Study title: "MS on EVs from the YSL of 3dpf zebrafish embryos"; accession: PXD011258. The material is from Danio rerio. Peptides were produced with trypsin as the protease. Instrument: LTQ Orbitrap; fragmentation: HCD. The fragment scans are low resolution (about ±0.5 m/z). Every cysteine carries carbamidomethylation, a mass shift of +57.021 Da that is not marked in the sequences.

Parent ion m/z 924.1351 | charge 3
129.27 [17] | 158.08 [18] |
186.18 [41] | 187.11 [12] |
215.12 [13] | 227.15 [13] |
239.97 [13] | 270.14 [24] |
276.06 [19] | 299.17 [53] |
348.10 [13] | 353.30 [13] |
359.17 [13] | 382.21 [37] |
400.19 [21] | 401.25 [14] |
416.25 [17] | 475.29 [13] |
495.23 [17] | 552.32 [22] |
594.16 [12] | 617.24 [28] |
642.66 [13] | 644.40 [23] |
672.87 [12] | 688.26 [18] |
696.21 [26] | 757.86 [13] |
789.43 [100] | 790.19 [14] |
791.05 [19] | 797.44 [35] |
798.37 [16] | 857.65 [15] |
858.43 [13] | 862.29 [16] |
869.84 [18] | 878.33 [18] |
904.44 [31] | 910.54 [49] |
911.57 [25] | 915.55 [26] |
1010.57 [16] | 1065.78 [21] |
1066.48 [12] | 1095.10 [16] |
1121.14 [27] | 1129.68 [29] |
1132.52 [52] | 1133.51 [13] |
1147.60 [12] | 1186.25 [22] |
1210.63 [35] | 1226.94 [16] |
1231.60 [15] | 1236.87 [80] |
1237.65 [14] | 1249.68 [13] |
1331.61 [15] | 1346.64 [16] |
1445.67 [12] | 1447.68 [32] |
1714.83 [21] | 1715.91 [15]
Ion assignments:
ion	m/z
a(2)	158.08
b(2)	186.18
y(2)	276.06
b(3)	299.17
b(4)-18	382.21
b(4)	400.19
b(5)-18	495.23
y(21)(3+)	791.05
y(7)	797.44
y(7) 13C	798.37
y(8)	910.54
y(8) 13C	911.57
y(19)(2+)	1065.78
b(20)(2+)	1066.48
y(20)(2+)	1129.68
y(21)(2+)	1186.25
y(12)	1210.63
y(22)(2+)	1236.87
b(12)	1445.67
y(16)	1714.83
y(16) 13C	1715.91
Proposed peptides:
1. NAITIQWTKPEYDGGSVITGYTVEK (confident, 99%)
Modifications: none
Calculated mass: 2769.3861 Da
Share of listed intensity explained: 41%
Protein match: Titin isoform X1 (ttn.1, A0AC58GHJ4)